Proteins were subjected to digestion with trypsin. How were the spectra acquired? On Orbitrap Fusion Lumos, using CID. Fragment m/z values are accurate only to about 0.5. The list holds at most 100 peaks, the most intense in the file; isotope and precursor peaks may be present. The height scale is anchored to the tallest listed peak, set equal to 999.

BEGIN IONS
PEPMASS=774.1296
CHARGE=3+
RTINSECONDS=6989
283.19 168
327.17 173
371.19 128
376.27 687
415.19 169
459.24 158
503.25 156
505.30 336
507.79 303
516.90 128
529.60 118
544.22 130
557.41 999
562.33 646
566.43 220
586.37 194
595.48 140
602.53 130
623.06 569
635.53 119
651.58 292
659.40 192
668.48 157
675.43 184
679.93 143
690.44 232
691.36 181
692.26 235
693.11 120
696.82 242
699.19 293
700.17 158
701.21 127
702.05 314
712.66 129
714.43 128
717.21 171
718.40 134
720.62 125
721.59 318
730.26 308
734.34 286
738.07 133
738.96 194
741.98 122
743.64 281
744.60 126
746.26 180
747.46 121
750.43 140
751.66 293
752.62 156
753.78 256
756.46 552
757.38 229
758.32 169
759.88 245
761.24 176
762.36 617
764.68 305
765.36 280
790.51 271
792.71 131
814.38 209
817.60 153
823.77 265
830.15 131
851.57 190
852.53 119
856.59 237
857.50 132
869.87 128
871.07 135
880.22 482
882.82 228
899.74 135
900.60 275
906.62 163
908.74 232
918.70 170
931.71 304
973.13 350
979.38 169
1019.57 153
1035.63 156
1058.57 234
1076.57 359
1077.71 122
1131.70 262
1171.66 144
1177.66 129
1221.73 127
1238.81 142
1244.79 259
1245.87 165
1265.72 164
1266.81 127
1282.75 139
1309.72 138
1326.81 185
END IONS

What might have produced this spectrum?
[TMT6plex]-FISIAGLTVLGTQDLGEK[TMT6plex] (very high, 99%)

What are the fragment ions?
y1 = 376.27; y2 = 505.30; b9-H2O++ = 557.41; y3 = 562.33; b9++ = 566.43; y9++ = 595.48; b10++ = 623.06; b11++ = 651.58; y4 = 675.43; b4 = 690.44; b12++ = 702.05; y5 or a6 = 790.51; b15++ = 880.22; b16++ = 908.74; b7 = 931.71; y7 = 1019.57; y8-H2O = 1058.57; y8 = 1076.57; y8 isotope = 1077.71; b9 = 1131.70; b10 = 1244.79; b10 isotope = 1245.87